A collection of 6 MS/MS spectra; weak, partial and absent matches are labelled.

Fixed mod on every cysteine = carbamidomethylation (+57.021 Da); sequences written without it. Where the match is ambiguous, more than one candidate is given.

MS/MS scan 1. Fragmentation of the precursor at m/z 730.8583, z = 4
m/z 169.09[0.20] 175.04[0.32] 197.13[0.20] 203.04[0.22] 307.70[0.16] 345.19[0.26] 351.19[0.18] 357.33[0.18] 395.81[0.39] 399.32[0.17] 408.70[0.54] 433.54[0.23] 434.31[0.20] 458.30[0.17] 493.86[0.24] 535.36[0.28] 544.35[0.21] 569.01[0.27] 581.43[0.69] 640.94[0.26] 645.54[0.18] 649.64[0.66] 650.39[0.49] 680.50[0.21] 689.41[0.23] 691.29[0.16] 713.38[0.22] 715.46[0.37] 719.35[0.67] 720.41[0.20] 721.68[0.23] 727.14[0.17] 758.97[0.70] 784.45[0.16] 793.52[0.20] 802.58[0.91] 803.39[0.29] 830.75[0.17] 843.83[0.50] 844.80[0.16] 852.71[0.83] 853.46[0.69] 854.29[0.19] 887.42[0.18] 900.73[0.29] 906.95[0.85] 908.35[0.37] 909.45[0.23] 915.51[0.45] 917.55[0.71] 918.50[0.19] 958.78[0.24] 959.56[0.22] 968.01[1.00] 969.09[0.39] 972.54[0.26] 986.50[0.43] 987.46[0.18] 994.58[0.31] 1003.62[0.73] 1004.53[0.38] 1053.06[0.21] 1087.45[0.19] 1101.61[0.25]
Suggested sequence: DSPGR(+10.01)PVPVATETSSMHGANETPSGR(+10.01)PR(+10.01) (0.99)
Mass error: +0.2 ppm
From protein: Transforming acidic coiled-coil-containing protein 3 (TACC3, Q9Y6A5)
Order taken from the database: D1-S2, P3-V7, M16-E21, P23-R28
Fragment assignments:
m/z 169.09[0.20] [unassigned] 175.04[0.32] [a2] 197.13[0.20] [unassigned] 203.04[0.22] [b2] 307.70[0.16] [unassigned] 345.19[0.26] [y6++] 351.19[0.18] [unassigned] 357.33[0.18] [unassigned] 395.81[0.39] [y7++] 399.32[0.17] [unassigned] 408.70[0.54] [b8++] 433.54[0.23] [unassigned] 434.31[0.20] [unassigned] 458.30[0.17] [b9++] 493.86[0.24] [b10++] 535.36[0.28] [y15+++ or b11-H2O++] 544.35[0.21] [b11++] 569.01[0.27] [unassigned] 581.43[0.69] [unassigned] 640.94[0.26] [unassigned] 645.54[0.18] [unassigned] 649.64[0.66] [unassigned] 650.39[0.49] [unassigned] 680.50[0.21] [unassigned] 689.41[0.23] [y6] 691.29[0.16] [unassigned] 713.38[0.22] [unassigned] 715.46[0.37] [y13++] 719.35[0.67] [b7] 720.41[0.20] [b7 iso1] 721.68[0.23] [unassigned] 727.14[0.17] [unassigned] 758.97[0.70] [y14++] 784.45[0.16] [unassigned] 793.52[0.20] [y15-H2O++] 802.58[0.91] [y15++] 803.39[0.29] [unassigned] 830.75[0.17] [unassigned] 843.83[0.50] [unassigned] 844.80[0.16] [unassigned] 852.71[0.83] [y16++] 853.46[0.69] [unassigned] 854.29[0.19] [unassigned] 887.42[0.18] [unassigned] 900.73[0.29] [unassigned] 906.95[0.85] [y26+++] 908.35[0.37] [unassigned] 909.45[0.23] [unassigned] 915.51[0.45] [b9] 917.55[0.71] [y17++] 918.50[0.19] [unassigned] 958.78[0.24] [unassigned] 959.56[0.22] [unassigned] 968.01[1.00] [y18++] 969.09[0.39] [unassigned] 972.54[0.26] [unassigned] 986.50[0.43] [b10] 987.46[0.18] [b10 iso1] 994.58[0.31] [unassigned] 1003.62[0.73] [y19++] 1004.53[0.38] [unassigned] 1053.06[0.21] [y20++] 1087.45[0.19] [b11 or y10-NH3] 1101.61[0.25] [y21++]

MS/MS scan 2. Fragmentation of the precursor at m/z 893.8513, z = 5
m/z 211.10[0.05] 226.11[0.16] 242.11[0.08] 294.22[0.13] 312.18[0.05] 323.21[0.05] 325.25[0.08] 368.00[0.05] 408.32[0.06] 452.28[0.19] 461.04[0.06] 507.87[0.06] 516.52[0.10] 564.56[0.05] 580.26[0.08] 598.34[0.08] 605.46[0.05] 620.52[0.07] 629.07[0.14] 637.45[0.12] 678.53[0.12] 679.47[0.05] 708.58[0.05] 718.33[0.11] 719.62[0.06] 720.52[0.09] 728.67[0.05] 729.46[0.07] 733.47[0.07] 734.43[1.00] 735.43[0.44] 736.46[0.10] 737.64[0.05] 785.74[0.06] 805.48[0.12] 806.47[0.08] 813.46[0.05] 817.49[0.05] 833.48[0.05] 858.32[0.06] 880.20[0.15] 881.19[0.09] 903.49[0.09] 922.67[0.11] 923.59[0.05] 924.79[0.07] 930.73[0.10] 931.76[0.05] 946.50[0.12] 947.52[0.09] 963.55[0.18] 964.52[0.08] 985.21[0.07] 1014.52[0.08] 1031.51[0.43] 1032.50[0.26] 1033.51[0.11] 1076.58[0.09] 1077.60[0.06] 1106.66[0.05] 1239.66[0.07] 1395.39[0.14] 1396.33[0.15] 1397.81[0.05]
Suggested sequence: unidentified

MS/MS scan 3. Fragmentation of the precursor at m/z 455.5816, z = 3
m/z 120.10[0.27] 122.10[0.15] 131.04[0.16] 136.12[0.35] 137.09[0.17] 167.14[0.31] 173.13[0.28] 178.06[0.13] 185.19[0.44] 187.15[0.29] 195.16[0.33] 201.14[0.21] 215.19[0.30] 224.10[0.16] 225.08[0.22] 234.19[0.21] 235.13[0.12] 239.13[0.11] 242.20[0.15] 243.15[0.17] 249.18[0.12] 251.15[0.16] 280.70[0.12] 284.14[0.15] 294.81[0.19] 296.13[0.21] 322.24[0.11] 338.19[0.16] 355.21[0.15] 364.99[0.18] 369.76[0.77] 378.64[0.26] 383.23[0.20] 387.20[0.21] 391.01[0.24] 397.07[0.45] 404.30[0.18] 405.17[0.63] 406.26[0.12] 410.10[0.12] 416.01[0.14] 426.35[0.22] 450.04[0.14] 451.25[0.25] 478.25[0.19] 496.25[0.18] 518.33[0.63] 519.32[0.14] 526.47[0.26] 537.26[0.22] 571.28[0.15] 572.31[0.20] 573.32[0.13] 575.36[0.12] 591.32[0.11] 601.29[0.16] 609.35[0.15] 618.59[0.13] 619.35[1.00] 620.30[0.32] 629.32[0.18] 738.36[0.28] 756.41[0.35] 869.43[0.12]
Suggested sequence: TGHSLLHTLYGR(+10.01) (0.99)
Mass error: -0.5 ppm
From protein: Succinate dehydrogenase [ubiquinone] flavoprotein subunit, mitochondrial (SDHA, P31040)
Order taken from the database: T1-H3
Fragment assignments:
m/z 120.10[0.27] [unassigned] 122.10[0.15] [unassigned] 131.04[0.16] [unassigned] 136.12[0.35] [imm(Y)] 137.09[0.17] [unassigned] 167.14[0.31] [y1-H2O] 173.13[0.28] [unassigned] 178.06[0.13] [unassigned] 185.19[0.44] [y1] 187.15[0.29] [unassigned] 195.16[0.33] [unassigned] 201.14[0.21] [unassigned] 215.19[0.30] [unassigned] 224.10[0.16] [y2-H2O] 225.08[0.22] [unassigned] 234.19[0.21] [unassigned] 235.13[0.12] [unassigned] 239.13[0.11] [unassigned] 242.20[0.15] [y2] 243.15[0.17] [unassigned] 249.18[0.12] [unassigned] 251.15[0.16] [unassigned] 280.70[0.12] [unassigned] 284.14[0.15] [unassigned] 294.81[0.19] [unassigned] 296.13[0.21] [b3] 322.24[0.11] [unassigned] 338.19[0.16] [unassigned] 355.21[0.15] [a4] 364.99[0.18] [unassigned] 369.76[0.77] [unassigned] 378.64[0.26] [y6++] 383.23[0.20] [b4] 387.20[0.21] [y3-H2O] 391.01[0.24] [unassigned] 397.07[0.45] [unassigned] 404.30[0.18] [unassigned] 405.17[0.63] [y3] 406.26[0.12] [y3 iso1] 410.10[0.12] [unassigned] 416.01[0.14] [unassigned] 426.35[0.22] [unassigned] 450.04[0.14] [unassigned] 451.25[0.25] [unassigned] 478.25[0.19] [b5-H2O] 496.25[0.18] [b5] 518.33[0.63] [y4] 519.32[0.14] [y4 iso1] 526.47[0.26] [unassigned] 537.26[0.22] [unassigned] 571.28[0.15] [unassigned] 572.31[0.20] [unassigned] 573.32[0.13] [unassigned] 575.36[0.12] [unassigned] 591.32[0.11] [unassigned] 601.29[0.16] [y5-H2O] 609.35[0.15] [b6] 618.59[0.13] [unassigned] 619.35[1.00] [y5] 620.30[0.32] [y5 iso1] 629.32[0.18] [unassigned] 738.36[0.28] [unassigned] 756.41[0.35] [y6] 869.43[0.12] [y7]

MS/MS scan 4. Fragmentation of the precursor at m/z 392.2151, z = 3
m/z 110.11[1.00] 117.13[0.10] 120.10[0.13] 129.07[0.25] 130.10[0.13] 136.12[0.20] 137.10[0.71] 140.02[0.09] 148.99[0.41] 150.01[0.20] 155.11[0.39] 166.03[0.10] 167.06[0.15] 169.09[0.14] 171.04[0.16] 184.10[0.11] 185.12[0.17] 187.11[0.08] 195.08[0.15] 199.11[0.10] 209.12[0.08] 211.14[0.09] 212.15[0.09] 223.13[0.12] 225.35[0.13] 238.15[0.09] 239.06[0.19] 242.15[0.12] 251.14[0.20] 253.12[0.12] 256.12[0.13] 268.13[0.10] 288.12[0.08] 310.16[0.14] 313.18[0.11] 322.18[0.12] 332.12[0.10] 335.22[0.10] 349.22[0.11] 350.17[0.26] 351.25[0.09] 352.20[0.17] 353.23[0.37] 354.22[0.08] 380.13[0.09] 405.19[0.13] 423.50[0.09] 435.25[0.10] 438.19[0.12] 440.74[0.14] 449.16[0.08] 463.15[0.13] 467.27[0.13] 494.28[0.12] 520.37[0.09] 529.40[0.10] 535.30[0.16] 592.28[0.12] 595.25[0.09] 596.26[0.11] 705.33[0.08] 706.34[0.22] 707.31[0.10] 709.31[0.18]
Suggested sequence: VQTHLENPTK(+8.01) (0.99)
Mass error: +0.1 ppm
From protein: Microphthalmia-associated transcription factor (MITF, O75030)
Order taken from the database: V1-H4
Fragment assignments:
m/z 110.11[1.00] [imm(H)] 117.13[0.10] [unassigned] 120.10[0.13] [unassigned] 129.07[0.25] [unassigned] 130.10[0.13] [unassigned] 136.12[0.20] [unassigned] 137.10[0.71] [y1-H2O] 140.02[0.09] [unassigned] 148.99[0.41] [unassigned] 150.01[0.20] [unassigned] 155.11[0.39] [y1] 166.03[0.10] [unassigned] 167.06[0.15] [unassigned] 169.09[0.14] [unassigned] 171.04[0.16] [unassigned] 184.10[0.11] [unassigned] 185.12[0.17] [unassigned] 187.11[0.08] [unassigned] 195.08[0.15] [unassigned] 199.11[0.10] [unassigned] 209.12[0.08] [unassigned] 211.14[0.09] [unassigned] 212.15[0.09] [unassigned] 223.13[0.12] [unassigned] 225.35[0.13] [unassigned] 238.15[0.09] [unassigned] 239.06[0.19] [unassigned] 242.15[0.12] [unassigned] 251.14[0.20] [unassigned] 253.12[0.12] [unassigned] 256.12[0.13] [y2] 268.13[0.10] [unassigned] 288.12[0.08] [unassigned] 310.16[0.14] [unassigned] 313.18[0.11] [unassigned] 322.18[0.12] [unassigned] 332.12[0.10] [unassigned] 335.22[0.10] [unassigned] 349.22[0.11] [unassigned] 350.17[0.26] [unassigned] 351.25[0.09] [unassigned] 352.20[0.17] [unassigned] 353.23[0.37] [y3] 354.22[0.08] [y3 iso1] 380.13[0.09] [unassigned] 405.19[0.13] [unassigned] 423.50[0.09] [unassigned] 435.25[0.10] [unassigned] 438.19[0.12] [unassigned] 440.74[0.14] [unassigned] 449.16[0.08] [b4-NH3 or y4-H2O] 463.15[0.13] [unassigned] 467.27[0.13] [y4] 494.28[0.12] [unassigned] 520.37[0.09] [unassigned] 529.40[0.10] [unassigned] 535.30[0.16] [unassigned] 592.28[0.12] [unassigned] 595.25[0.09] [unassigned] 596.26[0.11] [y5] 705.33[0.08] [unassigned] 706.34[0.22] [unassigned] 707.31[0.10] [unassigned] 709.31[0.18] [y6]

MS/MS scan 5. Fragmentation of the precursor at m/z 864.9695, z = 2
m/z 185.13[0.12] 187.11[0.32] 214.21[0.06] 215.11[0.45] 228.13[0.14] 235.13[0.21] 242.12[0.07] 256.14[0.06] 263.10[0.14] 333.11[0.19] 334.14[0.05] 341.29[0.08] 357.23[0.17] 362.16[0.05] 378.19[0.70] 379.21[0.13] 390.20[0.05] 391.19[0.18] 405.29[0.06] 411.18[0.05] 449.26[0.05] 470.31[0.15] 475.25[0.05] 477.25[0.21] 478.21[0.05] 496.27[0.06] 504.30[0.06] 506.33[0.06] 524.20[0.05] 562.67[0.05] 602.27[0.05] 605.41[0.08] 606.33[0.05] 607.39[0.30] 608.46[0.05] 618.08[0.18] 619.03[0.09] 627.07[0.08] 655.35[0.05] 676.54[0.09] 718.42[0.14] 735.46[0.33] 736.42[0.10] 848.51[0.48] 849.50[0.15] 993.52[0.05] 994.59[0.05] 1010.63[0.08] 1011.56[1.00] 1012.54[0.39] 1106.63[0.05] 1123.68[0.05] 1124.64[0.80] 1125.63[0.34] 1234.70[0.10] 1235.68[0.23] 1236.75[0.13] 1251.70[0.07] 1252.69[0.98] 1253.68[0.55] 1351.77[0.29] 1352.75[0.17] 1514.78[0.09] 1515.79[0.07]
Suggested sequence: DVYVQLYLQHLTAR(+10.01) (0.99)
Mass error: +0.6 ppm
From protein: Lamina-associated polypeptide 2, isoform alpha (TMPO, P42166)
Order taken from the database: D1-V2
Fragment assignments:
m/z 185.13[0.12] [y1] 187.11[0.32] [a2] 214.21[0.06] [unassigned] 215.11[0.45] [b2] 228.13[0.14] [unassigned] 235.13[0.21] [unassigned] 242.12[0.07] [unassigned] 256.14[0.06] [y2] 263.10[0.14] [unassigned] 333.11[0.19] [unassigned] 334.14[0.05] [unassigned] 341.29[0.08] [unassigned] 357.23[0.17] [y3] 362.16[0.05] [unassigned] 378.19[0.70] [b3] 379.21[0.13] [b3 iso1] 390.20[0.05] [unassigned] 391.19[0.18] [unassigned] 405.29[0.06] [unassigned] 411.18[0.05] [unassigned] 449.26[0.05] [a4] 470.31[0.15] [y4] 475.25[0.05] [unassigned] 477.25[0.21] [b4] 478.21[0.05] [b4 iso1] 496.27[0.06] [unassigned] 504.30[0.06] [unassigned] 506.33[0.06] [y8++] 524.20[0.05] [unassigned] 562.67[0.05] [unassigned] 602.27[0.05] [unassigned] 605.41[0.08] [b5] 606.33[0.05] [unassigned] 607.39[0.30] [y5] 608.46[0.05] [y5 iso1] 618.08[0.18] [y10-H2O++] 619.03[0.09] [unassigned] 627.07[0.08] [y10++] 655.35[0.05] [unassigned] 676.54[0.09] [y11++] 718.42[0.14] [b6] 735.46[0.33] [y6] 736.42[0.10] [y6 iso1] 848.51[0.48] [y7] 849.50[0.15] [y7 iso1] 993.52[0.05] [y8-H2O] 994.59[0.05] [unassigned] 1010.63[0.08] [unassigned] 1011.56[1.00] [y8] 1012.54[0.39] [y8 iso1] 1106.63[0.05] [y9-H2O] 1123.68[0.05] [unassigned] 1124.64[0.80] [y9] 1125.63[0.34] [y9 iso1] 1234.70[0.10] [y10-H2O] 1235.68[0.23] [y10-NH3] 1236.75[0.13] [y10-NH3 iso1] 1251.70[0.07] [unassigned] 1252.69[0.98] [y10] 1253.68[0.55] [y10 iso1] 1351.77[0.29] [y11] 1352.75[0.17] [y11 iso1] 1514.78[0.09] [y12] 1515.79[0.07] [y12 iso1]

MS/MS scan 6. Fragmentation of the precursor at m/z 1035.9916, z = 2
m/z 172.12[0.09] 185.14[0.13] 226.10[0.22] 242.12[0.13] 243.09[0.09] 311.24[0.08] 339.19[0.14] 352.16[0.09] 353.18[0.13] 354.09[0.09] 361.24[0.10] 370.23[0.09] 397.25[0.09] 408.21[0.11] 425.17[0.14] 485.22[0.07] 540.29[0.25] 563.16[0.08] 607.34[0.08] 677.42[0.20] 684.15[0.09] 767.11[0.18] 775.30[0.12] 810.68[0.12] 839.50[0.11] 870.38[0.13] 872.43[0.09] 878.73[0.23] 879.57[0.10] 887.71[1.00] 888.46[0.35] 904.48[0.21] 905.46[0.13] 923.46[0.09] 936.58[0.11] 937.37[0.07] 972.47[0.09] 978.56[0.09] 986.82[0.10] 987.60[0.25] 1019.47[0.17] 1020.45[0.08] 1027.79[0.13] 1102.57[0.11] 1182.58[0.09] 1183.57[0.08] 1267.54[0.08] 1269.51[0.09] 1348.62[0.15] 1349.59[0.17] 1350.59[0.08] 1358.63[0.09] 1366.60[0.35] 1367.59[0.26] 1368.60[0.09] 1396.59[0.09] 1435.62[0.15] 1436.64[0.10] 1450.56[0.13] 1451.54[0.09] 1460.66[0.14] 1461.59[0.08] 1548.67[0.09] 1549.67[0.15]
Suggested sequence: AGAPGALS(+79.97)PSYDGGLHGLQSK(+8.01) (0.95)
Mass error: +1.1 ppm
From protein: Transcription factor E2-alpha (TCF3, P15923)
Order taken from the database: A1-A3, P4-G5, L7-S8, G13-L15, G17-L18, S20-K21
Fragment assignments:
m/z 172.12[0.09] [a3] 185.14[0.13] [unassigned] 226.10[0.22] [unassigned] 242.12[0.13] [y2] 243.09[0.09] [unassigned] 311.24[0.08] [unassigned] 339.19[0.14] [unassigned] 352.16[0.09] [y3-H2O] 353.18[0.13] [y3-NH3] 354.09[0.09] [b5] 361.24[0.10] [unassigned] 370.23[0.09] [y3] 397.25[0.09] [a6] 408.21[0.11] [unassigned] 425.17[0.14] [b6] 485.22[0.07] [unassigned] 540.29[0.25] [y5] 563.16[0.08] [unassigned] 607.34[0.08] [b8-H3PO4] 677.42[0.20] [y6] 684.15[0.09] [unassigned] 767.11[0.18] [unassigned] 775.30[0.12] [unassigned] 810.68[0.12] [unassigned] 839.50[0.11] [unassigned] 870.38[0.13] [unassigned] 872.43[0.09] [unassigned] 878.73[0.23] [unassigned] 879.57[0.10] [unassigned] 887.71[1.00] [y18-H3PO4++ or y17++] 888.46[0.35] [unassigned] 904.48[0.21] [y9] 905.46[0.13] [y9 iso1] 923.46[0.09] [unassigned] 936.58[0.11] [y18++] 937.37[0.07] [unassigned] 972.47[0.09] [unassigned] 978.56[0.09] [unassigned] 986.82[0.10] [unassigned] 987.60[0.25] [unassigned] 1019.47[0.17] [y10] 1020.45[0.08] [y10 iso1] 1027.79[0.13] [unassigned] 1102.57[0.11] [unassigned] 1182.58[0.09] [y11] 1183.57[0.08] [unassigned] 1267.54[0.08] [unassigned] 1269.51[0.09] [y12] 1348.62[0.15] [y13-H2O] 1349.59[0.17] [y13-NH3] 1350.59[0.08] [y13-NH3 iso1] 1358.63[0.09] [unassigned] 1366.60[0.35] [y13] 1367.59[0.26] [y13 iso1] 1368.60[0.09] [unassigned] 1396.59[0.09] [unassigned] 1435.62[0.15] [y14-H3PO4] 1436.64[0.10] [y14-H3PO4 iso1] 1450.56[0.13] [unassigned] 1451.54[0.09] [unassigned] 1460.66[0.14] [unassigned] 1461.59[0.08] [unassigned] 1548.67[0.09] [y15-H3PO4] 1549.67[0.15] [unassigned]

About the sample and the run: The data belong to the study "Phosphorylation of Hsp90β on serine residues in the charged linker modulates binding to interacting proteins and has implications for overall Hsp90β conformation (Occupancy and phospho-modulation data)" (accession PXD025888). The sample was sourced from Homo sapiens. Instrument: Orbitrap Fusion. The fragment scans are low resolution (about ±0.5 m/z).